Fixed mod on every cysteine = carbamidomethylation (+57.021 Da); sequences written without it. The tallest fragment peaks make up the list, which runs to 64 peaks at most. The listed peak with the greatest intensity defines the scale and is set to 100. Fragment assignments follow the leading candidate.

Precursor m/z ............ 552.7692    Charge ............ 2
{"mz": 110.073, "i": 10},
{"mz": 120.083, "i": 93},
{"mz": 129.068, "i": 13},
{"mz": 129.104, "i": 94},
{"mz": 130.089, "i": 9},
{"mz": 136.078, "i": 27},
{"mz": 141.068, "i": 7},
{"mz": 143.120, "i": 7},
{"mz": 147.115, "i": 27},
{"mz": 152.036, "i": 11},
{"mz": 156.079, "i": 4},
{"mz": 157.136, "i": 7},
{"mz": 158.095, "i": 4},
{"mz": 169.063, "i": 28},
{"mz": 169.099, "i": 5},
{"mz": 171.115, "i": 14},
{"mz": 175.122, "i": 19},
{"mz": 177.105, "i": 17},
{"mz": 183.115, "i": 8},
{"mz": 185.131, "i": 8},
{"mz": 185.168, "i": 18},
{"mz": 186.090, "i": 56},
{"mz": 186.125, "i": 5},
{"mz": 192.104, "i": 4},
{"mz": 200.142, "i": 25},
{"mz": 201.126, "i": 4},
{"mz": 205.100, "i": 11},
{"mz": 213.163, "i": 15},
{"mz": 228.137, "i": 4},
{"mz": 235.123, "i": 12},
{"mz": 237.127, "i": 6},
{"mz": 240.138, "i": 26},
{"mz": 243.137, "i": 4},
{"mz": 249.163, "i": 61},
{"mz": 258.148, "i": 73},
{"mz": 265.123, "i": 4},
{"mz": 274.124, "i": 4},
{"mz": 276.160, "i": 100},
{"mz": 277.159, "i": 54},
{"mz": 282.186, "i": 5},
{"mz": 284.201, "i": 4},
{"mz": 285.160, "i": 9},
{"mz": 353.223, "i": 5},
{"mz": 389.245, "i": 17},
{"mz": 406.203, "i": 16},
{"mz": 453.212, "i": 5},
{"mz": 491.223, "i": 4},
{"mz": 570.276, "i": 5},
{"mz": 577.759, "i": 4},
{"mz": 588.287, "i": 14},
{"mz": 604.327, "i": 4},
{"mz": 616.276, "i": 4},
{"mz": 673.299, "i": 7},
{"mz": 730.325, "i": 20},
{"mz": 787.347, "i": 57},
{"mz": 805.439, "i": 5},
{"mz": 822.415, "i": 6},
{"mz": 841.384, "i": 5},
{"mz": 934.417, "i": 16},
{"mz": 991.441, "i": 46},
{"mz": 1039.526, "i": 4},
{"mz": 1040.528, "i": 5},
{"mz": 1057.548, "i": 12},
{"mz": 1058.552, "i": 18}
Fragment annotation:
m/z 175.122: y1
m/z 453.212: y3
m/z 616.276: y4
m/z 673.299: y5
m/z 730.325: y6
m/z 787.347: y7
m/z 934.417: y8
m/z 991.441: y9
m/z 171.115: b2
m/z 158.095: y1-NH3
m/z 143.120: a2
m/z 120.083: immonium F
m/z 136.078: immonium Y
Top hit: IGFGGGYYDR (99%)
Mods: none | Elemental formula: C51H69N13O15 | Monoisotopic mass: 1103.5036 Da | Error: +18.3 ppm | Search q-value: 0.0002 | Residues the ladder does not order: Y8-D9

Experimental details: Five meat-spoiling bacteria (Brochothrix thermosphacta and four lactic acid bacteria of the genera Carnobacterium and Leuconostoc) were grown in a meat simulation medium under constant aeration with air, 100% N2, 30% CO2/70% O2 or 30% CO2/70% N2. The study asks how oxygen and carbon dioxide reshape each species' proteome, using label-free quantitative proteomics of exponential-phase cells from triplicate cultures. Sample conditions: material: bacterial cells; medium: meat simulation medium; time: exponential growth phase. Proteins were proteolysed with trypsin. Instrument and fragmentation method: Q Exactive HF-X, HCD.